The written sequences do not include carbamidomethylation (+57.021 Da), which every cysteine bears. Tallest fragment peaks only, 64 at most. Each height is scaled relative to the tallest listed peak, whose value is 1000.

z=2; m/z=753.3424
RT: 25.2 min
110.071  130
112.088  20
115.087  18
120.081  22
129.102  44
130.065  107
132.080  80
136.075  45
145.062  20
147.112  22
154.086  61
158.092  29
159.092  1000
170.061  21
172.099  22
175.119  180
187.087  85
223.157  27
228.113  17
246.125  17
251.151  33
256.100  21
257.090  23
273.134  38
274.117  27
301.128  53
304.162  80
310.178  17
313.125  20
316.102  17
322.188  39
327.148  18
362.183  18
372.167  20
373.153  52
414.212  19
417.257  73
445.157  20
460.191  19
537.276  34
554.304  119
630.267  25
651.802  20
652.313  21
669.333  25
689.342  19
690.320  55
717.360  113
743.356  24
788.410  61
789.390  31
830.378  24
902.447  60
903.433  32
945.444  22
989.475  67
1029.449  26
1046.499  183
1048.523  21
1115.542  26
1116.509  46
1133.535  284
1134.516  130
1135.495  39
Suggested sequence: DAWSGSNAYHIER - very strong
Modifications: none; Calculated mass: 1504.6695 Da; Intensity explained: 68%; Organism: Mus musculus; Termini: one end was not made by the enzyme
Fragment matches: imm(H) 110.071 | imm(R-NH3) 112.088 | imm(Y) 136.075 | SG internal 145.062 | y1-NH3 158.092 | imm(W) 159.092 | y1 175.119 | HI-CO internal 223.157 | WS-CO internal 246.125 | HI internal 251.151 | YH-CO internal 273.134 | WS internal 274.117 | YH internal 301.128 | y2 304.162 | AYH internal 372.167 | b3 373.153 | YHI internal 414.212 | y4-NH3 537.276 | y4 554.304 | y11-NH3²⁺ 651.802 | y5 717.360 | y6 788.410 | y7 902.447 | y8 989.475 | y9 1046.499 | y10-NH3 1116.509 | y10 1133.535

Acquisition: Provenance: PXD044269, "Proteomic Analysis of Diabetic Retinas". Sample species: Mus musculus. Digestion: trypsin. Instrument used: LTQ Orbitrap Velos. Fragmentation used: HCD.